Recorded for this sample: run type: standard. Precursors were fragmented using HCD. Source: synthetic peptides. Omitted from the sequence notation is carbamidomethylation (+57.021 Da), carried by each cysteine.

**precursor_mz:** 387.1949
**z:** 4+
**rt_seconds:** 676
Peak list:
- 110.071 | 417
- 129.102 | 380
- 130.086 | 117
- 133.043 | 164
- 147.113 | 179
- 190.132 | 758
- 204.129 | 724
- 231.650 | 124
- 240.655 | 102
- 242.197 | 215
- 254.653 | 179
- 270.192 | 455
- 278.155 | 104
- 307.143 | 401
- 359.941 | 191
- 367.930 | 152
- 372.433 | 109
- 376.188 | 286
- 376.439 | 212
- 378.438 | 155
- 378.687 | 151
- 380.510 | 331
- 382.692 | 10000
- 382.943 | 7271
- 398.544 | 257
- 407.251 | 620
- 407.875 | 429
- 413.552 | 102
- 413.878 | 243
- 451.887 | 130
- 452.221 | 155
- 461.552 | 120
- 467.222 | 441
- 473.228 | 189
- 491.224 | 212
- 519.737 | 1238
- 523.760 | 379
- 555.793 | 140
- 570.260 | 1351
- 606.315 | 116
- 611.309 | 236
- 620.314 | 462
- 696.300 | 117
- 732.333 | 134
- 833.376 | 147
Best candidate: RIHTGERPYECK (0.99)
Mods: only the fixed ones
Molecular formula: C65H104N22O20S
Calculated monoisotopic mass: 1544.7518 Da
Intensity explained: 85%
Cleavages seen: 8 of 11
Order not fixed by the main ion series: R1-I2, E6-R7, P8-Y9
Fragment annotation: 110.071 [immonium H], 129.102 [y1-H2O], 130.086 [y1-NH3], 133.043 [immonium C(cam)], 147.113 [y1], 204.129 [b3 2+], 242.197 [a2], 254.653 [b4 2+], 270.192 [b2], 307.143 [y2], 380.510 [y9 3+], 382.692 [precursor-H2O 4+], 382.943 [precursor-NH3 4+], 407.251 [b3], 413.878 [b10 3+], 467.222 [b11 3+], 491.224 [y7 2+], 519.737 [y8 2+], 555.793 [b9 2+], 570.260 [y9 2+], 611.309 [b10-H2O 2+], 620.314 [b10 2+], 696.300 [y5]